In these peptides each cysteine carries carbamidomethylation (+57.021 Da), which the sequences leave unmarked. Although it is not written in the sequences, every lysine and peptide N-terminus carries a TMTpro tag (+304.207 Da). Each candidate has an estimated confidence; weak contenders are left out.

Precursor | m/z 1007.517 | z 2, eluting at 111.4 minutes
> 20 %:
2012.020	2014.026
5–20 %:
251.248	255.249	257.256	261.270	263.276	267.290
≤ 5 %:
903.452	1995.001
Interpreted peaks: {"y4": 903.452, "parent": 2014.026}
Putative IDs:
- GALYCELCYEK (0.60)

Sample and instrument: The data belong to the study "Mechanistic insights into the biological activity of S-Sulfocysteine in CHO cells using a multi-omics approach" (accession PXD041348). The sample derives from Cricetulus griseus. Sample details: run type: fraction series; strain: CHO-K1 GS; material: cells; extract: tryptic peptides, high pH reversed-phase fraction; fraction: fraction 3. Peptides were produced with trypsin as the protease. Acquisition was done on timsTOF Pro.